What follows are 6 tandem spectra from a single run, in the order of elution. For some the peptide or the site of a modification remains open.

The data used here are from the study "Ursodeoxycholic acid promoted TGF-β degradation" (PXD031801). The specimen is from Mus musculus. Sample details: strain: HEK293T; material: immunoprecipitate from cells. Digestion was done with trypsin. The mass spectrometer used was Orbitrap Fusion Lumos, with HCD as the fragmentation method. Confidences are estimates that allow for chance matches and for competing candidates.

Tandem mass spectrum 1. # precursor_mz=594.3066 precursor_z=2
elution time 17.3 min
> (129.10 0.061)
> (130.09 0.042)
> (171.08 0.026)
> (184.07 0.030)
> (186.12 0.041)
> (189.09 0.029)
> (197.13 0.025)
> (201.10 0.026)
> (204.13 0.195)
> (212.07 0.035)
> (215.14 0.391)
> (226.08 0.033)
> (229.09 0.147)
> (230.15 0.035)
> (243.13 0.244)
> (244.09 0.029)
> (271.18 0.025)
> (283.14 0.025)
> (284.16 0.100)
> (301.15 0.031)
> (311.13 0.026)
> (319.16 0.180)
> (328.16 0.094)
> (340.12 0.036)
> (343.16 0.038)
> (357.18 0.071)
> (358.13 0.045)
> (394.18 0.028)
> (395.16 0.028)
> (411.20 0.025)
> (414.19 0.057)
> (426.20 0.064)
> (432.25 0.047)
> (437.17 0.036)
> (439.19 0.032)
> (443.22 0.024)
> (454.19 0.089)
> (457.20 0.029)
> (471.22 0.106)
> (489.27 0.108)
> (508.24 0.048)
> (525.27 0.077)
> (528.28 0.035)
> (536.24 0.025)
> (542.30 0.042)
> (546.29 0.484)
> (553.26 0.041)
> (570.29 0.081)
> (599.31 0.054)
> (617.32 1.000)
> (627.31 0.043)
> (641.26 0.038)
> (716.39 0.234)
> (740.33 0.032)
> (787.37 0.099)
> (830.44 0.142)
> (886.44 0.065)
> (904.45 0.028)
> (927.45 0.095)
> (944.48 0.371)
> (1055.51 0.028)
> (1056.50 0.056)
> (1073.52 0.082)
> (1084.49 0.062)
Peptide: STLVGHDTFT(-18.01)K, probability 0.15; STLVGHD(-18.01)TFTK, probability 0.15; STLVGHDT(-18.01)FTK, probability 0.10
Neutral mass: 1186.599 Da
Ions assigned (top candidate):
> (129.10 0.061) y1-H2O
> (130.09 0.042) y1-NH3
> (171.08 0.026) b2-H2O
> (184.07 0.030) none
> (186.12 0.041) none
> (189.09 0.029) b2
> (197.13 0.025) none
> (201.10 0.026) none
> (204.13 0.195) none
> (212.07 0.035) none
> (215.14 0.391) none
> (226.08 0.033) none
> (229.09 0.147) none
> (230.15 0.035) y2
> (243.13 0.244) none
> (244.09 0.029) none
> (271.18 0.025) none
> (283.14 0.025) none
> (284.16 0.100) b3-H2O
> (301.15 0.031) none
> (311.13 0.026) none
> (319.16 0.180) none
> (328.16 0.094) none
> (340.12 0.036) none
> (343.16 0.038) none
> (357.18 0.071) none
> (358.13 0.045) none
> (394.18 0.028) none
> (395.16 0.028) none
> (411.20 0.025) none
> (414.19 0.057) none
> (426.20 0.064) none
> (432.25 0.047) none
> (437.17 0.036) none
> (439.19 0.032) none
> (443.22 0.024) none
> (454.19 0.089) none
> (457.20 0.029) none
> (471.22 0.106) none
> (489.27 0.108) none
> (508.24 0.048) none
> (525.27 0.077) none
> (528.28 0.035) none
> (536.24 0.025) none
> (542.30 0.042) none
> (546.29 0.484) none
> (553.26 0.041) none
> (570.29 0.081) none
> (599.31 0.054) none
> (617.32 1.000) none
> (627.31 0.043) none
> (641.26 0.038) none
> (716.39 0.234) none
> (740.33 0.032) none
> (787.37 0.099) y7
> (830.44 0.142) none
> (886.44 0.065) y8
> (904.45 0.028) none
> (927.45 0.095) none
> (944.48 0.371) none
> (1055.51 0.028) none
> (1056.50 0.056) none
> (1073.52 0.082) none
> (1084.49 0.062) none

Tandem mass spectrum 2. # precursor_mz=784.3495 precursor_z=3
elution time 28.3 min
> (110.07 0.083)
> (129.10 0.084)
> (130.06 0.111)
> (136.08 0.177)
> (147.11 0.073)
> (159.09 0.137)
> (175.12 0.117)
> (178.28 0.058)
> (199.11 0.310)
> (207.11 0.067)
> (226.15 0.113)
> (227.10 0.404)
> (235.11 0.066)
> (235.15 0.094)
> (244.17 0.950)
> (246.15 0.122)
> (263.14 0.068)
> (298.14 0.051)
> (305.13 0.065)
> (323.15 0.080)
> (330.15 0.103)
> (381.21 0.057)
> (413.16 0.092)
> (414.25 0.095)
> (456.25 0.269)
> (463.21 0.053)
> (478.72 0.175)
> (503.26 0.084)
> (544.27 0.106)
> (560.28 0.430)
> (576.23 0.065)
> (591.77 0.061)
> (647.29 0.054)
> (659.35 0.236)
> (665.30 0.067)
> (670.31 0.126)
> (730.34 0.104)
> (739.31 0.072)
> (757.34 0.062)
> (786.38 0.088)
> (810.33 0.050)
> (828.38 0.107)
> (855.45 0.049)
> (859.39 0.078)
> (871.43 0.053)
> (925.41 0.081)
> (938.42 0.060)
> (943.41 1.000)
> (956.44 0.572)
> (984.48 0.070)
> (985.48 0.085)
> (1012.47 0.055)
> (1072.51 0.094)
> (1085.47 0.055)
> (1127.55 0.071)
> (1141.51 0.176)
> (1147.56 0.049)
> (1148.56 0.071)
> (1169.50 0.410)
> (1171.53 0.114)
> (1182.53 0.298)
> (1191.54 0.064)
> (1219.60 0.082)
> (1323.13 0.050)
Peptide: (+42.01)-DRVAGESADPEPEPEADYYAK, probability 0.35
Neutral mass: 2350.027 Da
Ions assigned:
> (110.07 0.083) none
> (129.10 0.084) y1-H2O
> (130.06 0.111) none
> (136.08 0.177) imm. Y
> (147.11 0.073) y1
> (159.09 0.137) none
> (175.12 0.117) none
> (178.28 0.058) none
> (199.11 0.310) int PE-CO
> (207.11 0.067) b3++
> (226.15 0.113) none
> (227.10 0.404) int PE
> (235.11 0.066) int YA
> (235.15 0.094) none
> (244.17 0.950) none
> (246.15 0.122) none
> (263.14 0.068) none
> (298.14 0.051) int PEA
> (305.13 0.065) none
> (323.15 0.080) none
> (330.15 0.103) none
> (381.21 0.057) y3
> (413.16 0.092) int ADPE
> (414.25 0.095) none
> (456.25 0.269) none
> (463.21 0.053) b9-H2O++
> (478.72 0.175) y8++
> (503.26 0.084) none
> (544.27 0.106) y4
> (560.28 0.430) none
> (576.23 0.065) none
> (591.77 0.061) y10++
> (647.29 0.054) y11-H2O++
> (659.35 0.236) none
> (665.30 0.067) none
> (670.31 0.126) b6
> (730.34 0.104) y6
> (739.31 0.072) none
> (757.34 0.062) b7
> (786.38 0.088) none
> (810.33 0.050) none
> (828.38 0.107) b8
> (855.45 0.049) none
> (859.39 0.078) y7
> (871.43 0.053) none
> (925.41 0.081) b9-H2O
> (938.42 0.060) y8-H2O
> (943.41 1.000) b9
> (956.44 0.572) y8
> (984.48 0.070) none
> (985.48 0.085) none
> (1012.47 0.055) none
> (1072.51 0.094) none
> (1085.47 0.055) y9
> (1127.55 0.071) none
> (1141.51 0.176) a11
> (1147.56 0.049) none
> (1148.56 0.071) none
> (1169.50 0.410) b11
> (1171.53 0.114) none
> (1182.53 0.298) y10
> (1191.54 0.064) none
> (1219.60 0.082) none
> (1323.13 0.050) none

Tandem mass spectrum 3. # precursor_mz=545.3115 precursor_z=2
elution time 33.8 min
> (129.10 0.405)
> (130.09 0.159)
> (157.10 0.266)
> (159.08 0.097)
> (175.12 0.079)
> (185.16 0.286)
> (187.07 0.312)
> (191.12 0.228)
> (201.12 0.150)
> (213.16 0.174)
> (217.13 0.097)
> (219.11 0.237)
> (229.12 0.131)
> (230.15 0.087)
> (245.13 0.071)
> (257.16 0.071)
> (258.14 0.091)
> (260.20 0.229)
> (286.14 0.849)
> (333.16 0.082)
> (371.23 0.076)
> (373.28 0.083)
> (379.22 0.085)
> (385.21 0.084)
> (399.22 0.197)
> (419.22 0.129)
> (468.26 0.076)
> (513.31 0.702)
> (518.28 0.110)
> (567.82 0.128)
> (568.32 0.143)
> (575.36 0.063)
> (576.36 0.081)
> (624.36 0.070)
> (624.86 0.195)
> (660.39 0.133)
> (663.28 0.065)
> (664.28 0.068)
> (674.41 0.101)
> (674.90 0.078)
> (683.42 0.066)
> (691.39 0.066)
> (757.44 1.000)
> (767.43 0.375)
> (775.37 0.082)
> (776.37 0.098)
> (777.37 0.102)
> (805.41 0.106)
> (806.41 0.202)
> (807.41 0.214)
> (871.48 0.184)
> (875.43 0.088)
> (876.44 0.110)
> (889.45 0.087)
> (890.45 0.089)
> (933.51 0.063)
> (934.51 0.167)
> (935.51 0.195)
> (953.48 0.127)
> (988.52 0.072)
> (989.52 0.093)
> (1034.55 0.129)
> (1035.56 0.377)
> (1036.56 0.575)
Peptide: FAIPFPAAVR selected as M+1, probability 0.90
Theoretical neutral mass: 1087.6179 Da
Neutral mass: 1088.608 Da (M+1 peak)
Ions assigned:
> (129.10 0.405) none
> (130.09 0.159) none
> (157.10 0.266) none
> (159.08 0.097) none
> (175.12 0.079) y1
> (185.16 0.286) none
> (187.07 0.312) none
> (191.12 0.228) a2
> (201.12 0.150) none
> (213.16 0.174) none
> (217.13 0.097) none
> (219.11 0.237) b2
> (229.12 0.131) none
> (230.15 0.087) none
> (245.13 0.071) none
> (257.16 0.071) y5++
> (258.14 0.091) none
> (260.20 0.229) none
> (286.14 0.849) none
> (333.16 0.082) none
> (371.23 0.076) none
> (373.28 0.083) none
> (379.22 0.085) y7++
> (385.21 0.084) none
> (399.22 0.197) none
> (419.22 0.129) none
> (468.26 0.076) none
> (513.31 0.702) y5
> (518.28 0.110) none
> (567.82 0.128) none
> (568.32 0.143) none
> (575.36 0.063) none
> (576.36 0.081) none
> (624.36 0.070) none
> (624.86 0.195) none
> (660.39 0.133) y6
> (663.28 0.065) none
> (664.28 0.068) none
> (674.41 0.101) none
> (674.90 0.078) none
> (683.42 0.066) none
> (691.39 0.066) none
> (757.44 1.000) y7
> (767.43 0.375) none
> (775.37 0.082) none
> (776.37 0.098) none
> (777.37 0.102) none
> (805.41 0.106) none
> (806.41 0.202) none
> (807.41 0.214) none
> (871.48 0.184) none
> (875.43 0.088) none
> (876.44 0.110) none
> (889.45 0.087) none
> (890.45 0.089) none
> (933.51 0.063) none
> (934.51 0.167) none
> (935.51 0.195) none
> (953.48 0.127) none
> (988.52 0.072) none
> (989.52 0.093) none
> (1034.55 0.129) none
> (1035.56 0.377) none
> (1036.56 0.575) none

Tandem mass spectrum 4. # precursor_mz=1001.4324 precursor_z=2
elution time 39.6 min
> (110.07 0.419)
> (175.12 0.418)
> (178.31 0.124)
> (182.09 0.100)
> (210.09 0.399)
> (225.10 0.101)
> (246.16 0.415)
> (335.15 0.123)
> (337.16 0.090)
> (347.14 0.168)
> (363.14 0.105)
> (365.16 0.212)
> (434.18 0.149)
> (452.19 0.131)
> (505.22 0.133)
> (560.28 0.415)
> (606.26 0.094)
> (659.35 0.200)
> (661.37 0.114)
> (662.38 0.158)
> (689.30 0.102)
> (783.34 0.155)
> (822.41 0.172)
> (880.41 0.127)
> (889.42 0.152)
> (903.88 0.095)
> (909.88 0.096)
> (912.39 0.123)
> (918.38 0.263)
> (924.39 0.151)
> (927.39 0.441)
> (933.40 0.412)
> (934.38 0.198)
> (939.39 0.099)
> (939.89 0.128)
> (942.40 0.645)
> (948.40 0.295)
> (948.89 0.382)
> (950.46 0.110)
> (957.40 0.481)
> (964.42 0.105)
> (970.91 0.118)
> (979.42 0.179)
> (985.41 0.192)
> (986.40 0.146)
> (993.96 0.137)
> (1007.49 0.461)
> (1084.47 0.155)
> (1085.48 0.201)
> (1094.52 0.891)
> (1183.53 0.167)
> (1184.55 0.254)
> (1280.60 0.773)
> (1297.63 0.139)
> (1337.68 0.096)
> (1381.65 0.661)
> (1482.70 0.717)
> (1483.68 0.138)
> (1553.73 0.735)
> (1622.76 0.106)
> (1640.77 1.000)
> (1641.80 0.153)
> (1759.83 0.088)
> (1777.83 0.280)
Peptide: TDMDN(+0.98)QIVVSDYAQMDR, probability 0.70; TDMDNQ(+0.98)IVVSDYAQMDR, probability 0.10
Neutral mass: 2000.850 Da
Ions assigned (top candidate):
> (110.07 0.419) none
> (175.12 0.418) y1
> (178.31 0.124) none
> (182.09 0.100) none
> (210.09 0.399) none
> (225.10 0.101) none
> (246.16 0.415) none
> (335.15 0.123) none
> (337.16 0.090) none
> (347.14 0.168) none
> (363.14 0.105) none
> (365.16 0.212) none
> (434.18 0.149) none
> (452.19 0.131) none
> (505.22 0.133) none
> (560.28 0.415) none
> (606.26 0.094) none
> (659.35 0.200) none
> (661.37 0.114) none
> (662.38 0.158) none
> (689.30 0.102) none
> (783.34 0.155) y6
> (822.41 0.172) none
> (880.41 0.127) none
> (889.42 0.152) none
> (903.88 0.095) none
> (909.88 0.096) none
> (912.39 0.123) none
> (918.38 0.263) b8
> (924.39 0.151) none
> (927.39 0.441) none
> (933.40 0.412) none
> (934.38 0.198) none
> (939.39 0.099) none
> (939.89 0.128) none
> (942.40 0.645) y16-NH3++
> (948.40 0.295) none
> (948.89 0.382) none
> (950.46 0.110) none
> (957.40 0.481) none
> (964.42 0.105) none
> (970.91 0.118) none
> (979.42 0.179) none
> (985.41 0.192) none
> (986.40 0.146) none
> (993.96 0.137) none
> (1007.49 0.461) none
> (1084.47 0.155) y9
> (1085.48 0.201) none
> (1094.52 0.891) none
> (1183.53 0.167) y10
> (1184.55 0.254) none
> (1280.60 0.773) none
> (1297.63 0.139) none
> (1337.68 0.096) none
> (1381.65 0.661) none
> (1482.70 0.717) none
> (1483.68 0.138) none
> (1553.73 0.735) none
> (1622.76 0.106) none
> (1640.77 1.000) none
> (1641.80 0.153) none
> (1759.83 0.088) none
> (1777.83 0.280) none

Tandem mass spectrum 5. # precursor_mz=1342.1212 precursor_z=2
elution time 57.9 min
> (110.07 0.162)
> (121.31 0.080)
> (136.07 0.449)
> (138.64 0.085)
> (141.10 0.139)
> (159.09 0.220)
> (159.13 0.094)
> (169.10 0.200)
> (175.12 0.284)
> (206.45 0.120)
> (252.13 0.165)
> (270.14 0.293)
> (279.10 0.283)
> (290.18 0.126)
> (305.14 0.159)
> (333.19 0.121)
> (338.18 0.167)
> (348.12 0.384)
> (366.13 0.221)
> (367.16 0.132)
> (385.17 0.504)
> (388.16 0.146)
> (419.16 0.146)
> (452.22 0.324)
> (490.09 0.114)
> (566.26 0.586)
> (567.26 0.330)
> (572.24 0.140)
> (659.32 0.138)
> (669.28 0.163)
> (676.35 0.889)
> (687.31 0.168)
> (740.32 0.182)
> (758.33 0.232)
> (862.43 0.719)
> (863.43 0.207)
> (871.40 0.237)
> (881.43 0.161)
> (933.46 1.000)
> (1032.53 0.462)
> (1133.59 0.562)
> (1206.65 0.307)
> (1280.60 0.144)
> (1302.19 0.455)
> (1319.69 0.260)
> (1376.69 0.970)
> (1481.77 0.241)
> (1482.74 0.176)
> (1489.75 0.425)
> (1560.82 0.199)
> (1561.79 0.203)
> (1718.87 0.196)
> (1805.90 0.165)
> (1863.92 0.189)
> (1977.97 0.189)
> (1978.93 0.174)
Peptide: unidentified
Neutral mass: 2682.228 Da

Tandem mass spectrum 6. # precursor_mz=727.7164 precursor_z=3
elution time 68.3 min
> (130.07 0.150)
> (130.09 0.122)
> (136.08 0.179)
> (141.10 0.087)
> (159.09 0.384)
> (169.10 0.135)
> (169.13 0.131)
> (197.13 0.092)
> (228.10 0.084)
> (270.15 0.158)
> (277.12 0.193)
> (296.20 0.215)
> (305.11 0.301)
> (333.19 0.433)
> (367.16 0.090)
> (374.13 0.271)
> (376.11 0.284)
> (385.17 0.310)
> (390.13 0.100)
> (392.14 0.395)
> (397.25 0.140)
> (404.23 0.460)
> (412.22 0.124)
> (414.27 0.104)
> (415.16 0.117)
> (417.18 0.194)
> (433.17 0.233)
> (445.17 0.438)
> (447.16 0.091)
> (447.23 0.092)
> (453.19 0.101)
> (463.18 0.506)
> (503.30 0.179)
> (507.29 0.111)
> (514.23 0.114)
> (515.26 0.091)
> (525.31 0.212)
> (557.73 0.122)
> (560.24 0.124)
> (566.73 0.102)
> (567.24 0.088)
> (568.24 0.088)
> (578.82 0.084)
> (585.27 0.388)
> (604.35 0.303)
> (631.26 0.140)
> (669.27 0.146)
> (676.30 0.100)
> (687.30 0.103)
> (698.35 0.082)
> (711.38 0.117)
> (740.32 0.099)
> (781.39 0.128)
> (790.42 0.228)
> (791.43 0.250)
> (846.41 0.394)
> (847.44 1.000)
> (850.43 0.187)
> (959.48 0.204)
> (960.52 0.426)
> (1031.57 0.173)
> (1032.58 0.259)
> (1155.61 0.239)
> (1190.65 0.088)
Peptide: (+26.02)-IMDQAITVGAPVIGLNDSGGAR, probability 0.35
Neutral mass: 2180.127 Da
Ions assigned:
> (130.07 0.150) none
> (130.09 0.122) none
> (136.08 0.179) none
> (141.10 0.087) none
> (159.09 0.384) none
> (169.10 0.135) none
> (169.13 0.131) none
> (197.13 0.092) none
> (228.10 0.084) none
> (270.15 0.158) none
> (277.12 0.193) none
> (296.20 0.215) none
> (305.11 0.301) none
> (333.19 0.433) none
> (367.16 0.090) none
> (374.13 0.271) none
> (376.11 0.284) none
> (385.17 0.310) none
> (390.13 0.100) none
> (392.14 0.395) none
> (397.25 0.140) none
> (404.23 0.460) none
> (412.22 0.124) none
> (414.27 0.104) none
> (415.16 0.117) none
> (417.18 0.194) none
> (433.17 0.233) none
> (445.17 0.438) none
> (447.16 0.091) none
> (447.23 0.092) y5
> (453.19 0.101) none
> (463.18 0.506) none
> (503.30 0.179) none
> (507.29 0.111) none
> (514.23 0.114) b4
> (515.26 0.091) none
> (525.31 0.212) none
> (557.73 0.122) none
> (560.24 0.124) none
> (566.73 0.102) none
> (567.24 0.088) none
> (568.24 0.088) b5-NH3
> (578.82 0.084) none
> (585.27 0.388) b5
> (604.35 0.303) none
> (631.26 0.140) none
> (669.27 0.146) none
> (676.30 0.100) y7
> (687.30 0.103) none
> (698.35 0.082) b6
> (711.38 0.117) none
> (740.32 0.099) none
> (781.39 0.128) b7-H2O
> (790.42 0.228) y17-NH3++
> (791.43 0.250) none
> (846.41 0.394) y9
> (847.44 1.000) none
> (850.43 0.187) none
> (959.48 0.204) y10
> (960.52 0.426) none
> (1031.57 0.173) none
> (1032.58 0.259) none
> (1155.61 0.239) y12
> (1190.65 0.088) none